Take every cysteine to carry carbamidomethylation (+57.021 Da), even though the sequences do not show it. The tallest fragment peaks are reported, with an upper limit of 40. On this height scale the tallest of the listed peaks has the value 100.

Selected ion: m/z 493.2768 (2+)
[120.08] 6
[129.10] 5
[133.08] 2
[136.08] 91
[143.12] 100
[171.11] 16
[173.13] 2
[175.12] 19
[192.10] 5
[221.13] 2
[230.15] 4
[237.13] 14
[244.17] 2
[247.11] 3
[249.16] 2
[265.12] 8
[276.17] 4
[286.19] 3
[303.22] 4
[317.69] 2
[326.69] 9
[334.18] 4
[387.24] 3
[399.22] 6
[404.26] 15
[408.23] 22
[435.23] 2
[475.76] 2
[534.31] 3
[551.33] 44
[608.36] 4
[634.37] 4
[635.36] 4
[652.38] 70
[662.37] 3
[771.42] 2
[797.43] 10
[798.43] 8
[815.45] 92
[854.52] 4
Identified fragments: y1 +R at 175.12 | y2 +K at 303.22 | y3 +T at 404.26 | y4 +F at 551.33 | y4^2+ at 276.17 | y5 +T at 652.38 | y5^2+ at 326.69 | y6 +Y at 815.45 | y6^2+ at 408.23 | b2 +GI at 171.11 | b3 +Y at 334.18 | b4 +T at 435.23 | y2-17 at 286.19 | y3-17 at 387.24 | y4-17 at 534.31 | y5-18 at 634.37 | y5-17 at 635.36 | y5-18^2+ at 317.69 | y6-18 at 797.43 | y6-17 at 798.43 | y6-18^2+ at 399.22 | a2 at 143.12 | TK internal at 230.15 | YT-28 internal at 237.13 | YT-18 internal at 247.11 | YT internal at 265.12 | imm. F at 120.08 | imm. Y at 136.08
Peptide: GIYTFTKR
Reliability: high, 99%
Modifications: none | Formula: C46H72N12O12 | Theoretical neutral mass: 984.5393 Da | Precursor mass error: -0.2 ppm | Backbone bonds with an ion: 6 of 7 | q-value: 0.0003 | Source protein: Protein purity of essence (LOC113494523, A0A7E5VK81) | Protein's organism: Trichoplusia ni | Precursor neutral mass: 984.539 Da

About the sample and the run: In terms of species, the sample is from Trichoplusia ni. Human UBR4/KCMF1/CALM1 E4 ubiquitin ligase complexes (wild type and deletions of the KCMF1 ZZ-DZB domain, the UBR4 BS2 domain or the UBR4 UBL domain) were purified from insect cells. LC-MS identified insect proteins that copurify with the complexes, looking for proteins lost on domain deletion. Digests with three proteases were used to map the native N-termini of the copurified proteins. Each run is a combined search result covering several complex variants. Sample conditions: strain: High Five cells; material: purified recombinant human UBR4/KCMF1/CALM1 complex with copurified insect proteins; extract: HisTrap affinity and size-exclusion purification. Enzyme: trypsin. Spectra from Orbitrap Exploris 480, fragmentation method HCD.